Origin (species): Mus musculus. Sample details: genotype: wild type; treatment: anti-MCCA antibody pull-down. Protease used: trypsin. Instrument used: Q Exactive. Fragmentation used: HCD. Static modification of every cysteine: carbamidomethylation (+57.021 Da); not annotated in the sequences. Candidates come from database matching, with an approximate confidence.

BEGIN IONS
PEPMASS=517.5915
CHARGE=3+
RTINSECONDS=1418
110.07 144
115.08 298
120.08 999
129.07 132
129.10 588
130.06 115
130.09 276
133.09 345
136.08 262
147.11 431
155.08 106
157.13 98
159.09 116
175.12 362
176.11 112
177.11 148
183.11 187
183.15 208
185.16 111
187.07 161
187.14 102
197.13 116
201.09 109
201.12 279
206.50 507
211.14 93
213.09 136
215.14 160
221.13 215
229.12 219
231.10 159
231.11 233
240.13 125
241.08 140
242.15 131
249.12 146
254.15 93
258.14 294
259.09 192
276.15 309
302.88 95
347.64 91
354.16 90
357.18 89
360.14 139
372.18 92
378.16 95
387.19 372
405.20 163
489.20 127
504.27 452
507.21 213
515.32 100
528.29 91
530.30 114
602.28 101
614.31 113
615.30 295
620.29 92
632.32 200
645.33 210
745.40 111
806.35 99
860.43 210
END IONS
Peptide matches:
1) FTEELADLQVEEK, 99%
PTMs: none
Bond coverage: 11 of 12
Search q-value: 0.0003
Protein: Obscurin (Obscn, A2AAJ9)
Order not fixed by the main ion series: F1-T2
Peak identities: 120.08 (F immonium), 129.10 (y1-H2O), 130.09 (y1-NH3), 147.11 (y1), 187.07 (int(AD)), 201.12 (int(DL-CO)), 213.09 (int(TE-H2O)), 221.13 (a2), 229.12 (int(DL)), 231.10 (int(TE)), 231.11 (b2-H2O), 241.08 (int(EE-H2O)), 242.15 (int(LQ)), 249.12 (b2), 258.14 (y2-H2O), 259.09 (int(EE)), 276.15 (y2), 354.16 (int(EEL-H2O)), 357.18 (int(DLQ)), 360.14 (int(TEE)), 372.18 (int(EEL)), 378.16 (b3), 387.19 (y3-H2O), 405.20 (y3), 489.20 (b4-H2O), 504.27 (y4), 507.21 (b4), 602.28 (b5-H2O), 614.31 (y5-H2O), 615.30 (y5-NH3), 620.29 (b5), 632.32 (y5), 745.40 (y6), 806.35 (b7), 860.43 (y7)